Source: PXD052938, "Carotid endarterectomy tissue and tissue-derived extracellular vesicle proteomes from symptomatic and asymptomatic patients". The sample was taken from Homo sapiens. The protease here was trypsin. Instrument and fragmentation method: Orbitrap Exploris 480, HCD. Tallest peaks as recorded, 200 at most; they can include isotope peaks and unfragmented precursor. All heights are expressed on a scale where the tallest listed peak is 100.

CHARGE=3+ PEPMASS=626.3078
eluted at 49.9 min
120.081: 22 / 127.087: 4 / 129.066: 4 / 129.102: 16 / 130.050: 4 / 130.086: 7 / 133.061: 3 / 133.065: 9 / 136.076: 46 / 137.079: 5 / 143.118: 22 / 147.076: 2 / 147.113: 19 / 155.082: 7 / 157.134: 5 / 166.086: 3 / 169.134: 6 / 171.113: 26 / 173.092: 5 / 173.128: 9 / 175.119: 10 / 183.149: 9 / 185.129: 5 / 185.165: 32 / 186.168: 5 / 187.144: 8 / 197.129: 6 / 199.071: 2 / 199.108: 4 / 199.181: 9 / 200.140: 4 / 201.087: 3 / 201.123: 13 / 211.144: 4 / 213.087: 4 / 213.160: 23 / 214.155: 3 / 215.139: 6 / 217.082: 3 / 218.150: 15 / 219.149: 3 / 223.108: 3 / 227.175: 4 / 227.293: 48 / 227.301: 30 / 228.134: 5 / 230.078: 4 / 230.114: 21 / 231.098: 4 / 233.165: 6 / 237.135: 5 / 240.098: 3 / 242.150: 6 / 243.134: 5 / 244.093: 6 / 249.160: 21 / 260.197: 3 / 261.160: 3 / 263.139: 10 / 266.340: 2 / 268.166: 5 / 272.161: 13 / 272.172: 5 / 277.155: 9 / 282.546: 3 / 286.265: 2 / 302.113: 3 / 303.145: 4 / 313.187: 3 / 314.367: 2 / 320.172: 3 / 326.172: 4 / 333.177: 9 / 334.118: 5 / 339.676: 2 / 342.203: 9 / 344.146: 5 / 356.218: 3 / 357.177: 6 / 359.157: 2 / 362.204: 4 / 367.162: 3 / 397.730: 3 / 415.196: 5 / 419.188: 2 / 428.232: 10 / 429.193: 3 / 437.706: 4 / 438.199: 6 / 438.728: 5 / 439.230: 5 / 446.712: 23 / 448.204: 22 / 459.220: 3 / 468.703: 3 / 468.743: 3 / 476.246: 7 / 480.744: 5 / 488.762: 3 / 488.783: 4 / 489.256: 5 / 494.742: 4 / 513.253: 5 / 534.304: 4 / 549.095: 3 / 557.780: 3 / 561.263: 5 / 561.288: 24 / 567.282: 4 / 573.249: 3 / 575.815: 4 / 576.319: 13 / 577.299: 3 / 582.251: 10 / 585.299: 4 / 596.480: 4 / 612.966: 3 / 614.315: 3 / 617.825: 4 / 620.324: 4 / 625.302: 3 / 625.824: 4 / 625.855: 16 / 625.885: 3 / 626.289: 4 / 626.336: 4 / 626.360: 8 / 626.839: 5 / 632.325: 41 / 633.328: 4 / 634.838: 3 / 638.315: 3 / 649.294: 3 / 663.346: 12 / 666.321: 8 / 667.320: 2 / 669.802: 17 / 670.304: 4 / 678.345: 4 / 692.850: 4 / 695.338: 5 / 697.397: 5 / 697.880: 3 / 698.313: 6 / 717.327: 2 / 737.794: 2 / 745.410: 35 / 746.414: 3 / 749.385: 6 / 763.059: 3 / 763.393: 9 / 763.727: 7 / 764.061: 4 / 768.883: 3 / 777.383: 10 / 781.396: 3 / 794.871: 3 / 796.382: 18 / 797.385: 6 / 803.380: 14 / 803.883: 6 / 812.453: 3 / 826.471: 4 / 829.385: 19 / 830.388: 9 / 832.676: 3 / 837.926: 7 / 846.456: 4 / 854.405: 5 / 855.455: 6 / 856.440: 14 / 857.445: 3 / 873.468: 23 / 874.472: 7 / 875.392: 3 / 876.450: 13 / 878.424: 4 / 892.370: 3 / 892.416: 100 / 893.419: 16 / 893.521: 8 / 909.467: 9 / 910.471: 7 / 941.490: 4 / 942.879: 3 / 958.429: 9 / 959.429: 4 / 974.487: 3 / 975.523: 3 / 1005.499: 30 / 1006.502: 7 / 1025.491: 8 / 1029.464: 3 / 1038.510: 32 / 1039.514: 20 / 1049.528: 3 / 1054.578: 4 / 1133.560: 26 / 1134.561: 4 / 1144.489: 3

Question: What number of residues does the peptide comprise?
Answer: 17 amino acid residues.

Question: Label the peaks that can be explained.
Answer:
129.102  y1-18
130.086  y1-17
136.076  imm(Y)
137.079  imm(Y) isotope
143.118  a2
147.113  y1
171.113  b2
173.092  y3-17(2+)
230.114  y4-17(2+)
272.161  b3
362.204  y3
415.196  y6(2+)
459.220  y4-17
476.246  y4
649.294  y5-17
666.321  y5
667.320  y5 isotope
669.802  y11(2+)
670.304  y11(2+) isotope
698.313  y12(2+)
794.871  y14-17(2+)
803.380  y14(2+)
803.883  y14(2+) isotope
829.385  y6
830.388  y6 isotope
958.429  y7
959.429  y7 isotope
1029.464  y8
1144.489  y9

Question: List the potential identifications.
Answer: AVTPLGPPDAEYW(kyn)NSQK
ID confidence: 0.90
Other contenders: none

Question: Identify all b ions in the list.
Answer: b2 and b3.

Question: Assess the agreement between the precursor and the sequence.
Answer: The computed m/z is 626.3074; the error is therefore +0.7 ppm.

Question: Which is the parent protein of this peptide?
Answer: HLA class II histocompatibility antigen, DQ beta 1 chain (HLA-DQB1, P01920), residues 81 to 97.